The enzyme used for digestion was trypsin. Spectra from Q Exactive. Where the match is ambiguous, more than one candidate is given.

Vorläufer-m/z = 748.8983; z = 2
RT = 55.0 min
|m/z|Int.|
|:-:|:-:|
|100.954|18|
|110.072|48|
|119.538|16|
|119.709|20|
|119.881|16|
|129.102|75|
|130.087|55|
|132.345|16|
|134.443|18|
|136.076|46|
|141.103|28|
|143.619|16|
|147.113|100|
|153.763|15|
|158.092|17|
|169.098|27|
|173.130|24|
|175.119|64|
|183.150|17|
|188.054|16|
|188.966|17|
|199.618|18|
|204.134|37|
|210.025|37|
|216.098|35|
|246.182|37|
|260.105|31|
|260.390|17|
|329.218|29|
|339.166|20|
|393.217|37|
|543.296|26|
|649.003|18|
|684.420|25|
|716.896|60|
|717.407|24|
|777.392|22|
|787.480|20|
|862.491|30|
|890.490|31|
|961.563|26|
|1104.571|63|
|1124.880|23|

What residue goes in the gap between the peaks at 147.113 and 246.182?
Gap of 99.069 observed, consistent with residue mass 99.068 for valine (V).

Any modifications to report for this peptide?
Yes, this peptide carries oxidation on M11.

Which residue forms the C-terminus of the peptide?
Lysine, i.e. K.

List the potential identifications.
1. VTEGRPHIVDM[Oxidation]VK (high, 99%)

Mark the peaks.
110.072  imm H
129.102  y1-H2O+
130.087  y1-NH3+
147.113  y1+
173.130  a2+
246.182  y2+
329.218  y3-CH4SO+
393.217  y3+
543.296  b5+
716.896  prec-CH4SO++
777.392  b7+
862.491  a8+
890.490  b8+
1104.571  b10+

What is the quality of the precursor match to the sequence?
Since the calculated m/z is 748.8981, the error works out to +0.2 ppm.